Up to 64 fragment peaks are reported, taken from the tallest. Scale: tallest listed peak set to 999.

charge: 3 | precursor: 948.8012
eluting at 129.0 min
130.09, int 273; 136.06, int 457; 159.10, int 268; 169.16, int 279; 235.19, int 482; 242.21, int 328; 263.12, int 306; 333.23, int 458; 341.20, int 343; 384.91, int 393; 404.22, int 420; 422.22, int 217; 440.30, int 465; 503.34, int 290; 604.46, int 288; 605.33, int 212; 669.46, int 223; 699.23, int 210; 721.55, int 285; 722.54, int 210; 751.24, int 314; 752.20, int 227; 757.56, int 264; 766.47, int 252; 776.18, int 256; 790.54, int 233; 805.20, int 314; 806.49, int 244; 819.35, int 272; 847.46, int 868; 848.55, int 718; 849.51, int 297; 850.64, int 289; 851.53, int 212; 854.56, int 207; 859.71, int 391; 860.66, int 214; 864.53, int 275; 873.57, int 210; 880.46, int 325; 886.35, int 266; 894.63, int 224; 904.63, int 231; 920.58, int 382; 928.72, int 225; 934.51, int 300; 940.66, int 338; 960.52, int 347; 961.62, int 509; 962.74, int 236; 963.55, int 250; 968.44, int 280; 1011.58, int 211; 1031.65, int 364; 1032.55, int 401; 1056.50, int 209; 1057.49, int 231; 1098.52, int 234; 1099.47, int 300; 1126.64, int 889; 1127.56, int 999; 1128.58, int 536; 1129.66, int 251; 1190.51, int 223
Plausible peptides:
  YVLTGRYDSAPATDGSGTALGWTVAWK at M+1 (prob. 45%)
  YVLTGR(cit)YDSAPATDGSGTALGWTVAWK (prob. 30%)
  none of these (prob. 25%)
Measured neutral mass: 2843.382 Da (M+1 peak)
Fragment assignments for the leading candidate:
130.09 → y1-NH3
136.06 → imm. Y
159.10 → imm. W
235.19 → a2
263.12 → b2
333.23 → y2
404.22 → y3
503.34 → y4
604.46 → y5
766.47 → y15-H2O 2+
790.54 → y6
819.35 → b16-NH3 2+ or b16-H2O 2+
847.46 → y7
859.71 → y17 2+
960.52 → y8
968.44 → b8
1031.65 → y9
1126.64 → b10

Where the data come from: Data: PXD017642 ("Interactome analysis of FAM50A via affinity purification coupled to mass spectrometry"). The material is from Homo sapiens. Sample conditions: strain: HEK-293T/17; material: cells, whole-cell extract; extract: streptavidin affinity purification, on-bead tryptic digest. Peptides were produced with trypsin as the protease. Instrument = Orbitrap Fusion; fragmentation = HCD. Fragments were measured at unit resolution, so match them within 0.5 m/z.